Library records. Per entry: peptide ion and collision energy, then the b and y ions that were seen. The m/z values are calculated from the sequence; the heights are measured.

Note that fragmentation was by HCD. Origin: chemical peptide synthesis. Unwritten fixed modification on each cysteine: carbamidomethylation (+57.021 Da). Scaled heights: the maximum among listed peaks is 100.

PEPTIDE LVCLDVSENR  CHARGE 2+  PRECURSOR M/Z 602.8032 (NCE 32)
175.119 33 (y1)
213.160 25 (b2)
289.162 16 (y2)
302.656 1 (y5++)
373.190 26 (b3)
418.204 3 (y3)
486.274 6 (b4)
496.727 9 (y8++)
505.237 31 (y4)
546.261 5 (y9++)
601.301 3 (b5)
604.305 33 (y5)
700.370 1 (b6)
719.332 78 (y6)
787.402 1 (b7)
832.416 46 (y7)
916.444 1 (b8)
992.447 100 (y8)
1091.515 7 (y9)

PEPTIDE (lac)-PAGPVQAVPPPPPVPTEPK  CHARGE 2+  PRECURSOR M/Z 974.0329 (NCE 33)
147.113 5 (y1)
170.081 4 (b1)
241.118 7 (b2)
244.166 9 (y2)
298.140 19 (b3)
373.208 1 (y3)
395.193 29 (b4)
481.271 2 (y9++)
494.261 37 (b5)
529.798 3 (y10++)
571.309 28 (y5)
578.324 3 (y11++)
622.320 12 (b6)
693.357 71 (b7)
767.430 8 (y7)
792.425 1 (b8)
864.483 28 (y8)
961.535 79 (y9)
1058.588 39 (y10)
1155.641 100 (y11)
1254.709 5 (y12)

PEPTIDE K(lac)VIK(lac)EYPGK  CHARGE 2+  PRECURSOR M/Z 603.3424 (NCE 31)
147.113 28 (y1)
204.134 18 (y2)
300.192 49 (b2)
301.187 100 (y3)
397.208 8 (y6++)
413.276 17 (b3)
453.750 9 (y7++)
464.250 25 (y4)
503.284 2 (y8++)
530.290 4 (b8++)
593.293 18 (y5)
613.392 1 (b4)
742.435 4 (b5)
793.409 47 (y6)
905.498 4 (b6)
906.493 74 (y7)
1002.551 1 (b7)
1005.562 13 (y8)

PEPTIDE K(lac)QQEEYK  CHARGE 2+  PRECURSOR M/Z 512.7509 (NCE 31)
147.113 100 (y1)
293.645 1 (b4++)
310.176 78 (y2)
329.182 63 (b2)
439.219 24 (y3)
457.241 14 (b3)
568.261 25 (y4)
586.283 13 (b4)
696.320 53 (y5)
715.326 16 (b5)
824.378 50 (y6)
878.389 10 (b6)

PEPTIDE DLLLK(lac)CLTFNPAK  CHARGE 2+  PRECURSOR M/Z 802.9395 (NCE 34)
147.113 18 (y1)
218.150 12 (y2)
229.118 100 (b2)
315.203 59 (y3)
342.202 67 (b3)
429.246 28 (y4)
455.286 10 (b4)
576.314 18 (y5)
655.403 4 (b5)
677.362 32 (y6)
790.446 25 (y7)

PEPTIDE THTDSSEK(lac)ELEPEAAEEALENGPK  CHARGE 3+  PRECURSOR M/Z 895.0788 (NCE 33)
147.113 21 (y1)
239.114 20 (b2)
244.166 15 (y2)
301.187 12 (y3)
329.182 8 (y6++)
415.230 24 (y4)
455.188 8 (b4)
479.709 10 (b8++)
544.231 14 (b9++)
544.273 30 (y5)
657.357 31 (y6)
677.828 49 (y13++)
728.394 30 (y7)
758.295 25 (b7)
857.436 41 (y8)
958.411 39 (b8)
986.479 50 (y9)
1057.516 49 (y10)
1087.454 93 (b9)
1128.553 44 (y11)
1200.538 33 (b10)
1257.596 19 (y12)
1329.580 70 (b11)
1354.649 100 (y13)

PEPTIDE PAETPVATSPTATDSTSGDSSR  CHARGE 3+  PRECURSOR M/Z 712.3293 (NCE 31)
169.097 45 (b2)
175.119 96 (y1)
261.119 3 (y5++)
262.151 8 (y2)
298.140 57 (b3)
349.183 61 (y3)
399.187 100 (b4)
464.210 16 (y4)
496.240 32 (b5)
521.231 84 (y5)
592.755 3 (y12++)
595.309 51 (b6)
608.263 96 (y6)
641.281 64 (y13++)
666.346 50 (b7)
684.797 3 (y14++)
709.311 58 (y7)
735.321 3 (y15++)
767.393 32 (b8)
796.343 84 (y8)
820.374 2 (y17++)
854.425 25 (b9)
868.900 2 (y18++)
911.370 44 (y9)
951.478 1 (b10)
1012.418 57 (y10)
1052.526 2 (b11)
1083.455 22 (y11)
1123.563 6 (b12)
1184.503 17 (y12)
1281.555 20 (y13)
1368.587 11 (y14)
1540.672 1 (y16)

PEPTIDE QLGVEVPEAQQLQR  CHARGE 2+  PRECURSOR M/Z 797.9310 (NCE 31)
175.119 11 (y1)
242.150 16 (b2)
299.171 12 (b3)
303.178 3 (y2)
398.240 8 (b4)
416.262 2 (y3)
485.259 9 (y8++)
527.282 10 (b5)
534.793 1 (y9++)
544.320 2 (y4)
626.351 5 (b6)
672.379 5 (y5)
677.360 1 (y12++)
743.416 9 (y6)
872.458 3 (y7)
969.511 100 (y8)
1051.542 1 (b10)
1068.580 14 (y9)
1179.600 2 (b11)
1197.622 24 (y10)
1296.691 4 (y11)
1353.712 15 (y12)
1420.743 1 (b13)

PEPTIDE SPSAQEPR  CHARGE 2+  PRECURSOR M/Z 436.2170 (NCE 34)
175.119 36 (y1)
185.092 1 (b2)
265.140 1 (y4++)
272.124 11 (b3)
272.172 100 (y2)
343.161 1 (b4)
471.220 5 (b5)

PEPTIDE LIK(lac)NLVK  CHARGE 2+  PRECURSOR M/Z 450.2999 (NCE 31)
147.113 100 (y1)
227.175 9 (b2)
237.158 1 (y4++)
246.181 82 (y2)
271.171 2 (b4++)
327.713 1 (b5++)
337.216 1 (y5++)
359.265 6 (y3)
393.758 10 (y6++)
427.292 5 (b3)
473.308 15 (y4)
541.334 6 (b4)
654.419 6 (b5)
673.424 96 (y5)
753.487 1 (b6)
786.508 27 (y6)

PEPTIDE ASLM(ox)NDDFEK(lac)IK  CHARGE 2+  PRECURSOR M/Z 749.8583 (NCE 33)
147.113 48 (y1)
159.076 11 (b2)
260.197 21 (y2)
272.160 20 (b3)
419.196 9 (b4)
460.313 43 (y3)
589.356 25 (y4)
614.282 13 (y9++)
670.824 21 (y10++)
736.424 33 (y5)
851.451 39 (y6)
966.478 44 (y7)
1080.521 100 (y8)
1227.556 27 (y9)
1340.640 6 (y10)